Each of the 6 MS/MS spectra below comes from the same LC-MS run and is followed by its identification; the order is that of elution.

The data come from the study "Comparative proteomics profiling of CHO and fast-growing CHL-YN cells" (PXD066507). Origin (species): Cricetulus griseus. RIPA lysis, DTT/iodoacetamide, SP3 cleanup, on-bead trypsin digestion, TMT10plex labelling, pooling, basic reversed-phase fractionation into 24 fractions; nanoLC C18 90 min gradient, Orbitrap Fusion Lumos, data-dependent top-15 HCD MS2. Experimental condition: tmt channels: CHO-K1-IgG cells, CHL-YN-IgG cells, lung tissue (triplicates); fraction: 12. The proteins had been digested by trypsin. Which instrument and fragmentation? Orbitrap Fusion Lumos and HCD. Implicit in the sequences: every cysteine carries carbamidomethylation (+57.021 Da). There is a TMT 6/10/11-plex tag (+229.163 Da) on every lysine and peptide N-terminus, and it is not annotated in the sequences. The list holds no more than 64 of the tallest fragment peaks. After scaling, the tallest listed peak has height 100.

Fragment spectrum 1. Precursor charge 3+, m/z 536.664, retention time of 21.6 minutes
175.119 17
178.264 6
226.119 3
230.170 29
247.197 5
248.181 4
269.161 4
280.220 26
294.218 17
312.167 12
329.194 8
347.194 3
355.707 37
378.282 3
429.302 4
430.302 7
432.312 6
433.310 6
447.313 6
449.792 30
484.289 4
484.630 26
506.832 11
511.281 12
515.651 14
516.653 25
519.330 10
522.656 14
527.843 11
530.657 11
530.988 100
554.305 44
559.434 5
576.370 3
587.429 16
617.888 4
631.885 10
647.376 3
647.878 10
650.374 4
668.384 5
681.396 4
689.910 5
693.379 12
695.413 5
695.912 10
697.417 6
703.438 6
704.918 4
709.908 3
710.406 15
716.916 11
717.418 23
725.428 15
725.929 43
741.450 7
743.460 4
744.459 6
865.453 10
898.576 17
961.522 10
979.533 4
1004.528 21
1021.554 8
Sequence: KPVDRPQPGR 0.99
Intensity explained: 55%
Interpreted peaks: y1+ = 175.119; internal PQ = 226.119; cleaved tag = 230.170; b1++ = 294.218; y3-NH3+ = 312.167; y3+ = 329.194; y6-NH3++ = 347.194; y6++ = 355.707; b4++ = 449.792; y9++ = 511.281; b5-NH3++ = 519.330; b5++ = 527.843; prec-H2O+++ = 530.657; prec-NH3+++ = 530.988; y5+ = 554.305; a1+ = 559.434; b6++ = 576.370; b1+ = 587.429; b7-NH3++ = 631.885; y6-NH3+ = 693.379; y6+ = 710.406; b4+ = 898.576; y9-NH3+ = 1004.528; y9+ = 1021.554

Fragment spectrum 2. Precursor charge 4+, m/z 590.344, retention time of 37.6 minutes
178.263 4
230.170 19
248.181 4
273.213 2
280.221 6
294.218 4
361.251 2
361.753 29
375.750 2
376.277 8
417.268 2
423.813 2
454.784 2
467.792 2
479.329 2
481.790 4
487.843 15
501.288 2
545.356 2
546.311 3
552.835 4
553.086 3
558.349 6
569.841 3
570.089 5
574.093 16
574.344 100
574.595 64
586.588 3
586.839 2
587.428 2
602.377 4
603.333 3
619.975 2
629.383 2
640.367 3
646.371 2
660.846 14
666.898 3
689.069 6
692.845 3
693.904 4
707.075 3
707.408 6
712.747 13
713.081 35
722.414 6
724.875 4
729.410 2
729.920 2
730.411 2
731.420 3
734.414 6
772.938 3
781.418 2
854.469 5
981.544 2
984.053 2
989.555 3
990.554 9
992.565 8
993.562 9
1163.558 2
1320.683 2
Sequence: KYM(+15.99)EENDQLKK 0.90
Intensity explained: 49%
Interpreted peaks: cleaved tag = 230.170; b1++ = 294.218; b2++ = 375.750; y1+ = 376.277; y3++ = 423.813; y4-NH3++ = 479.329; y4++ = 487.843; y5++ = 545.356; prec-CH4SO++++ = 574.344; prec-CH4SO++++ iso1 = 574.595; b1+ = 587.428; y6++ = 602.377; y7++ = 666.898; b7++ = 692.845; y8-H2O++ = 722.414; y8++ = 731.420; b7-CH4SO+ = 1320.683

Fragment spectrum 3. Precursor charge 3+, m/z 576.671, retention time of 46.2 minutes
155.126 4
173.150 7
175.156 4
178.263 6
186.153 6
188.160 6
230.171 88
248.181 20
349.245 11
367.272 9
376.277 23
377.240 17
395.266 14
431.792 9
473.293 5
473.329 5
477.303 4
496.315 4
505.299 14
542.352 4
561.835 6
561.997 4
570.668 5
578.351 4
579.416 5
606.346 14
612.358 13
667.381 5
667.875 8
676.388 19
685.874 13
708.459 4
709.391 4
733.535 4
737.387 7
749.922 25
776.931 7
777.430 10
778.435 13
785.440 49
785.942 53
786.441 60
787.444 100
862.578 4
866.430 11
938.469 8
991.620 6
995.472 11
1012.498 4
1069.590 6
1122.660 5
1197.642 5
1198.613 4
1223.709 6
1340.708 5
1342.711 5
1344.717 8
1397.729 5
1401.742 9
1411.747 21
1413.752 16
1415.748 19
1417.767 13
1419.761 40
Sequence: FQTMEEKK 0.99
Intensity explained: 34%
Interpreted peaks: cleaved tag = 230.171; a1+ = 349.245; y2++ = 367.272; y1+ = 376.277; b1+ = 377.240; y3++ = 431.792; a2+ = 477.303; y4++ = 496.315; b2+ = 505.299; y5++ = 561.835; prec-H2O+++ = 570.668; a3+ = 578.351; b3+ = 606.346; y6++ = 612.358; y7-H2O++ = 667.381; y7++ = 676.388; a4+ = 709.391; y2+ = 733.535; b4+ = 737.387; y3+ = 862.578; b5+ = 866.430; y4+ = 991.620; b6+ = 995.472; y5+ = 1122.660; y6+ = 1223.709

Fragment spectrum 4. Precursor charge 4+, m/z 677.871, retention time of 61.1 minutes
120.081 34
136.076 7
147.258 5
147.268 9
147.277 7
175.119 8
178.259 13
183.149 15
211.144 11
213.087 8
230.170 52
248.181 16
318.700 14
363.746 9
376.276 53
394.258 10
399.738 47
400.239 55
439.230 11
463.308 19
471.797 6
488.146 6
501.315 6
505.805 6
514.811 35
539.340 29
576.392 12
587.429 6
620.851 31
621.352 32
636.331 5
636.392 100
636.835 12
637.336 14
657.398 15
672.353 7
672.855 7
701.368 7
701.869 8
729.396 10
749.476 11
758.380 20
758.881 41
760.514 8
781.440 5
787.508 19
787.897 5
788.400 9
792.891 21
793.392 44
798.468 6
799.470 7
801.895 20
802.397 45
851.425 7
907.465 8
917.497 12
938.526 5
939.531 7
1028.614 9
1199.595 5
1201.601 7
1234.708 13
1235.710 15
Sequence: KAEPGSPDCDSPLFLPYK 0.99
Intensity explained: 49%
Interpreted peaks: imm F = 120.081; imm Y = 136.076; internal PL-CO = 183.149; internal PL = 211.144; internal PD = 213.087; cleaved tag = 230.170; y3++ = 318.700; y1+ = 376.276; b3++ = 394.258; internal PDCD = 488.146; b6-H2O++ = 505.805; b6++ = 514.811; y2+ = 539.340; b1+ = 587.429; b8++ = 620.851; b8++ iso1 = 621.352; y3+ = 636.392; y4+ = 749.476; b10++ = 758.380; b3+ = 787.508; b11-H2O++ = 792.891; b11++ = 801.895; b6+ = 1028.614

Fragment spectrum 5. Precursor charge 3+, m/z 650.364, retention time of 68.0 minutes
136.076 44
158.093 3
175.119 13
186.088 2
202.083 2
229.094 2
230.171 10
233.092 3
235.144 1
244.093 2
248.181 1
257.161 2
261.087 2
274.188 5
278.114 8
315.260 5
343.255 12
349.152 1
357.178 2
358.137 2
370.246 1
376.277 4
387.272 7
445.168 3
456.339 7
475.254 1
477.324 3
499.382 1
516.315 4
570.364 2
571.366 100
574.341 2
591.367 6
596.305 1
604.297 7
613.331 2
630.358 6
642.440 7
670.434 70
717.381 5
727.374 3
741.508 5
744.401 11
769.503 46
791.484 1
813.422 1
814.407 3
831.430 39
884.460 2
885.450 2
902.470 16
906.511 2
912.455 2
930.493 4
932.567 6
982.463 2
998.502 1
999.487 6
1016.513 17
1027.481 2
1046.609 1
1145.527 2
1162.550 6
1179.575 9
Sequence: NMELNVLDSLNTK 0.90
Intensity explained: 15%
Interpreted peaks: cleaved tag = 230.171; y1+ = 376.277; b2+ = 475.254; y2+ = 477.324; y3-NH3+ = 574.341; y3+ = 591.367; b3+ = 604.297; b4+ = 717.381; y5+ = 791.484; b5+ = 831.430; y6+ = 906.511; b6+ = 930.493

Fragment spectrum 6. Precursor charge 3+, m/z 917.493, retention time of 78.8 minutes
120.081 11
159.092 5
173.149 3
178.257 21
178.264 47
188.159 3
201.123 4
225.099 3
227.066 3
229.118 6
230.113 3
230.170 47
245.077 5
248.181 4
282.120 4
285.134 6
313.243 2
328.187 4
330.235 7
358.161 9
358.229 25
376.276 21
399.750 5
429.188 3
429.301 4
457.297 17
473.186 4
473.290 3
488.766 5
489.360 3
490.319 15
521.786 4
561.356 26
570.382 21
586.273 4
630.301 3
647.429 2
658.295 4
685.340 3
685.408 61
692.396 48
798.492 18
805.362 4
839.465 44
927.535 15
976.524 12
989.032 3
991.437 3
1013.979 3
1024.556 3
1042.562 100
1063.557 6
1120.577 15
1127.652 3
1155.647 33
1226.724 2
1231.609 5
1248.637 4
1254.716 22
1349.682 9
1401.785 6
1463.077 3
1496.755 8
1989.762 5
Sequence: QVLDLEDLVFTQGSHFMANK 0.99
Intensity explained: 83%
Interpreted peaks: imm F = 120.081; internal LD-CO = 201.123; internal SH = 225.099; internal ED-H2O = 227.066; internal LD = 229.118; internal TQ = 230.113; cleaved tag = 230.170; internal ED = 245.077; internal GSH = 282.120; internal HF = 285.134; internal VLD = 328.187; a1+ = 330.235; internal DLE = 358.161; b1+ = 358.229; y1+ = 376.276; internal GSHF = 429.188; a2+ = 429.301; b2+ = 457.297; internal DLED = 473.186; y2-NH3+ = 473.290; y6++ = 488.766; y2+ = 490.319; y3+ = 561.356; b3+ = 570.382; b4+ = 685.408; y4+ = 692.396; b5+ = 798.492; y5+ = 839.465; b6+ = 927.535; y6+ = 976.524; b7-H2O+ = 1024.556; b7+ = 1042.562; y7+ = 1063.557; y8+ = 1120.577; a8+ = 1127.652; b8+ = 1155.647; a9+ = 1226.724; y9-NH3+ = 1231.609; y9+ = 1248.637; b9+ = 1254.716; y10+ = 1349.682; b10+ = 1401.785; y11+ = 1496.755